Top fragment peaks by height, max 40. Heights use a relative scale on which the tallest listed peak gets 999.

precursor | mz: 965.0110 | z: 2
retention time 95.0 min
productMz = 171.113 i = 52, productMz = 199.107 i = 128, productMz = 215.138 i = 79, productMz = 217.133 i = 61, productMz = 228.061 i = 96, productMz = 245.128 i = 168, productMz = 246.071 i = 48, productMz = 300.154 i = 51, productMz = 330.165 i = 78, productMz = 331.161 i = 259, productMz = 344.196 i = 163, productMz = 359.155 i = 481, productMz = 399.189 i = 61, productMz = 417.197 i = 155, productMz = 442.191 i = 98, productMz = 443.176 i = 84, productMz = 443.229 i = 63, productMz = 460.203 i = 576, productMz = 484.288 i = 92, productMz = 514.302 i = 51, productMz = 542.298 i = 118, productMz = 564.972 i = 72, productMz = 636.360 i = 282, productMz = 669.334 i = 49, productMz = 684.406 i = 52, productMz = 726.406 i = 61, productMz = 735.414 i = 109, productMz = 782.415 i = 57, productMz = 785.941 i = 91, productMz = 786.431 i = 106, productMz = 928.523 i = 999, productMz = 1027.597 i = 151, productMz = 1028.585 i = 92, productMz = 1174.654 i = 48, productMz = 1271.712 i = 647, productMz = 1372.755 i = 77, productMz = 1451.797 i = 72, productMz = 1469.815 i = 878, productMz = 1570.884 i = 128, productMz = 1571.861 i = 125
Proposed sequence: [Carbamyl]-SDITPTPFVPFTVSHLK
Confidence in the match: very high
PTMs: carbamylation on the N-terminus
Calculated mass: 1928.0044 Da
Mass error: +1.6 ppm
Protein: Phosphopentomutase (PGM2, Q96G03)
Location: 139-155
Taxon: Homo sapiens
Measured neutral mass: 1928.007 Da
What each peak is: y8 928.52 | y13 1469.82 | y11 1271.71 | b4 460.20 | b3 359.16 | y11++ 636.36 | a3 331.16 | internal PF 245.13 | internal PFV 344.20 | y9 1027.60 | internal TP 199.11 | y14 1570.88 | internal PTPFV 542.30 | y13++ 735.41 | b4-H2O 442.19 | b2-H2O 228.06 | y4 484.29 | y14++ 785.94 | internal IT 215.14 | internal DIT 330.17 | y12 1372.76 | y13-H2O 1451.80 | internal PTPF 443.23 | y13-H2O++ 726.41 | internal PF-CO 217.13 | internal TP-CO 171.11 | y6 684.41 | internal TPT 300.15 | y9++ 514.30 | internal PFTVSH 669.33 | b2 246.07 | y10 1174.65

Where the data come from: Organism: Homo sapiens. Tandem mass spectra were obtained by HCD.